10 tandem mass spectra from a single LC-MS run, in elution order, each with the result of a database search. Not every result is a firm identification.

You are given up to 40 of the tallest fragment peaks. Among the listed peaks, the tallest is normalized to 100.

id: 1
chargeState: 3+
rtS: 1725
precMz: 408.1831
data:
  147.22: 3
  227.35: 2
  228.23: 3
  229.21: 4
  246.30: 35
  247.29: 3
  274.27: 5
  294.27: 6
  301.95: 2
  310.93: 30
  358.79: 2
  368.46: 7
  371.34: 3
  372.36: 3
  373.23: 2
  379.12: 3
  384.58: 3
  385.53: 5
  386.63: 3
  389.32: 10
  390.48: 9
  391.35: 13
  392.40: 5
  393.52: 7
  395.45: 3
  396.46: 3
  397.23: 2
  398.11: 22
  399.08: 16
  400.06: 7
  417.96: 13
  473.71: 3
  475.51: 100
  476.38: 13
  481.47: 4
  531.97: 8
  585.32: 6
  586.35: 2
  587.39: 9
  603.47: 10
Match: C[Carbamidomethyl]IDVDEC[Carbamidomethyl]RR (firm, 99%)
Chemical formula: C46H79N17O18S2 | Precursor mass error: +3.6 ppm
Peak identities: y(7)++ 475.51 | y(4)++ 310.93 | y(6)++ 417.96 | b(5) 603.47 | b(3) 389.32 | y(8)++ 531.97 | y(5)++ 368.46 | b(2) 274.27

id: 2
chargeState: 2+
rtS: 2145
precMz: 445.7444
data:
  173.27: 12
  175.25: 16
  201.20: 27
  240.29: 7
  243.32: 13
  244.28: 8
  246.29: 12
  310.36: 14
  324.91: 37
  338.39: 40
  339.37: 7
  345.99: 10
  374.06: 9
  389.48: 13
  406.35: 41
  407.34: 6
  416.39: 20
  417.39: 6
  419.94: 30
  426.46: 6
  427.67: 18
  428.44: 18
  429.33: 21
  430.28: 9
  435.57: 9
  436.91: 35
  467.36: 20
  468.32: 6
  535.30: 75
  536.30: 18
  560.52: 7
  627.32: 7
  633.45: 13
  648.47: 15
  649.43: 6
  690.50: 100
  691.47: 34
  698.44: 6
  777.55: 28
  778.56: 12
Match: LSGNTSRR (speculative, 35%); ISGNTSRR (speculative, 35%)
These differ only by I and L, which have the same mass.
Peak identities for the leading candidate: y(6) 690.50 | precursor-H2O++ 436.91 | y(6) isotope 691.47 | y(7) 777.55 | b(2) 201.20 | y(1) 175.25 | y(7)++ 389.48 | y(5) 633.45 | a(2) 173.27 | y(7) isotope 778.56 | y(6)++ 345.99 | b(3)-H2O 240.29 | b(6) 560.52 | b(7)-H2O 698.44

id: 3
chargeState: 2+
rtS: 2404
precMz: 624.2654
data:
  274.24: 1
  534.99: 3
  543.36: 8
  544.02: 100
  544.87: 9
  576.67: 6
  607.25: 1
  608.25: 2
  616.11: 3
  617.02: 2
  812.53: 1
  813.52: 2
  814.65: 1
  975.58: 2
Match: unidentified

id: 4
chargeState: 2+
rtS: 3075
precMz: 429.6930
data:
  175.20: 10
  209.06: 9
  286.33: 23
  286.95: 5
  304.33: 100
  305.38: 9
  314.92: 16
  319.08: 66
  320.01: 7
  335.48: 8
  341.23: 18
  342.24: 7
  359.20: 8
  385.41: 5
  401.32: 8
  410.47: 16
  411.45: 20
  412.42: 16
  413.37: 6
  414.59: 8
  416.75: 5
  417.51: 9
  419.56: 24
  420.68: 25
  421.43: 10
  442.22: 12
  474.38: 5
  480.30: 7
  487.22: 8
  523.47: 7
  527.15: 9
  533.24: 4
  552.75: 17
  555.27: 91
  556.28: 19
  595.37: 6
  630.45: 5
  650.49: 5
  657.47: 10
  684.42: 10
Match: not identified

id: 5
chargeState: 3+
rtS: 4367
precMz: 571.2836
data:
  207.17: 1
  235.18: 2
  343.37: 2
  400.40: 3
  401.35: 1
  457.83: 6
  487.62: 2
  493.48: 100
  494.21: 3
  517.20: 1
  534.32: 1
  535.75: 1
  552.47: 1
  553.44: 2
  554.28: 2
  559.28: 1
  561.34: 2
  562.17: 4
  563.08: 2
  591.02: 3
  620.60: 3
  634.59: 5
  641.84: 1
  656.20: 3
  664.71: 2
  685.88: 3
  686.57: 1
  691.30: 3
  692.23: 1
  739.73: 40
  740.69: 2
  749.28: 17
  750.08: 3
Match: unidentified

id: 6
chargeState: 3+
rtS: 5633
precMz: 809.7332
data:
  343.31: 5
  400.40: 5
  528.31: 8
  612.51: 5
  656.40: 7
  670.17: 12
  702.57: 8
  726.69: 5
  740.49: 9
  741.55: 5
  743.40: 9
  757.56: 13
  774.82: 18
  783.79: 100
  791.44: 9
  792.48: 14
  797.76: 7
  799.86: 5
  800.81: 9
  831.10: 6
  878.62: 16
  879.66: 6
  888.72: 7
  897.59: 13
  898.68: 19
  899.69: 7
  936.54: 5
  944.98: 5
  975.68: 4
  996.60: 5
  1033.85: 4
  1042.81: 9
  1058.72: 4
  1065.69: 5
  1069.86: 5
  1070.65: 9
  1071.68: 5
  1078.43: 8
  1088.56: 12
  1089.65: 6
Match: EAEGSLTEASLPEAQVASGAGAGAPR as its M+1 isotope (good, 90%)
Chemical formula: C100H164N30O40
Peak identities: b(15)++ 757.56 | y(15)++ 670.17 | b(11) 1088.56 | y(9) 743.40 | b(23)++ 1042.81 | y(6) 528.31 | y(8) 656.40 | b(11) isotope 1089.65 | y(4) 400.40 | y(3) 343.31 | y(16)++ 726.69

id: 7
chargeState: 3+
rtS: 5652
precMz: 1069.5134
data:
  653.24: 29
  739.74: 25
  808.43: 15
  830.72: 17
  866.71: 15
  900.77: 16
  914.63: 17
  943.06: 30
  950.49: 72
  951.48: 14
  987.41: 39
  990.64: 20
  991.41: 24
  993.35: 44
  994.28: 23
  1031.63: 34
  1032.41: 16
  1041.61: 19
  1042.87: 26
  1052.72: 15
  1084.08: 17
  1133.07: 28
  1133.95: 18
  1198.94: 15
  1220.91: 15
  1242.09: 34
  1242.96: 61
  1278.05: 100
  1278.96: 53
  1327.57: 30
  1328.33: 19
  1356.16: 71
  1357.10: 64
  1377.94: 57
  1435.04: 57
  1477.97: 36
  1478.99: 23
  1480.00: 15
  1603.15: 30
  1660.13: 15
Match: DDEHGVASMVSVHVEHPQEASVVVHQVER (good, 90%)
Chemical formula: C135H212N42O47S | Precursor mass error: -0.8 ppm
Peak identities: y(23)++ 1278.05 | y(25)++ 1356.16 | y(13) 1477.97 | y(22)++ 1242.09 | y(24)++ 1327.57 | b(6) 653.24 | y(20)++ 1133.07 | b(19)++ 1042.87 | y(13)++ 739.74 | y(13) isotope 1478.99 | y(17)++ 990.64 | b(10) 1041.61 | y(21)++ 1198.94 | b(23)++ 1220.91 | y(9) 1052.72 | y(7) 866.71

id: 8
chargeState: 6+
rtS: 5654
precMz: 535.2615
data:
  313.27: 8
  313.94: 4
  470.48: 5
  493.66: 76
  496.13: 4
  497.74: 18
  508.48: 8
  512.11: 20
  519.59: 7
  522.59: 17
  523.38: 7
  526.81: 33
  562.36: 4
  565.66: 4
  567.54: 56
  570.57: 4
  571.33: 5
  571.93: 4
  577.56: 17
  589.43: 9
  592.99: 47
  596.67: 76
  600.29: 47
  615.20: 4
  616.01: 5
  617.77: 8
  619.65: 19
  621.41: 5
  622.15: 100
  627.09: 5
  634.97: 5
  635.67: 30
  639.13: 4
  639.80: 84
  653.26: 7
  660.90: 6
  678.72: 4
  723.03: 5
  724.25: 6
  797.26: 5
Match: DDEHGVASMVSVHVEHPQEASVVVHQVER (good, 90%)
Chemical formula: C135H212N42O47S | Precursor mass error: +1.3 ppm
Peak identities: y(9)++ 526.81 | b(16)+++ 577.56 | b(6) 653.26 | b(7) 724.25

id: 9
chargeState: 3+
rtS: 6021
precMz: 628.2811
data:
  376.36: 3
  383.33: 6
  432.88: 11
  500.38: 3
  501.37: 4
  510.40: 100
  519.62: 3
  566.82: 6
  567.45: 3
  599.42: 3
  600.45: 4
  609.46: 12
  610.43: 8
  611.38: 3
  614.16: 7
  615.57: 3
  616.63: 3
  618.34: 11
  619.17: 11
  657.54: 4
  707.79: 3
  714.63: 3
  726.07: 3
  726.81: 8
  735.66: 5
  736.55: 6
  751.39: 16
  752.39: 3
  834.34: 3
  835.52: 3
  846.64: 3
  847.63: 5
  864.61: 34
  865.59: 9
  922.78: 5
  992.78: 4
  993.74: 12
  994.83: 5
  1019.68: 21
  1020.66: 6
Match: no confident match

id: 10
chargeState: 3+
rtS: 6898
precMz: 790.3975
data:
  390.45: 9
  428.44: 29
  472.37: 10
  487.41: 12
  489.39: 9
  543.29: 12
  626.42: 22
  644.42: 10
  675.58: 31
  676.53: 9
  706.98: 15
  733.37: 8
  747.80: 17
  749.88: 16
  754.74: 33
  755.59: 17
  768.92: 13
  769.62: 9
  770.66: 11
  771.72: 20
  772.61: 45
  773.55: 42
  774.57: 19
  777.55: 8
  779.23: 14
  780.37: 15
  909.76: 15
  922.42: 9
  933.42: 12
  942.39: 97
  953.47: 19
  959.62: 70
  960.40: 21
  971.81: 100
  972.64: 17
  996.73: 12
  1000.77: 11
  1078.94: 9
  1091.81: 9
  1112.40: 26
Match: NVC[Carbamidomethyl]LPPEM[Oxidation]EVALTEDQVPALK (good, 90%)
Chemical formula: C102H169N25O35S2 | Precursor mass error: +2.2 ppm
Peak identities: b(17)++ 971.81 | y(17)++ 942.39 | y(4) 428.44 | b(20)++ 1112.40 | y(14)++ 780.37 | y(13)++ 706.98 | b(4) 487.41 | y(7) 770.66 | y(9) 1000.77 | y(19)++ 1078.94

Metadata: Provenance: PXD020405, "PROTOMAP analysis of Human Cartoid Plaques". Species: Homo sapiens. Sample details: material: carotid atherosclerotic plaque tissue; clinical group: carotid atherosclerosis; method: SDS-PAGE in-gel tryptic digest, label-free LC-MS/MS; fraction: gel band 2. Digested with trypsin. Precursors were fragmented using CID. The fragment scans are low resolution (about ±0.5 m/z).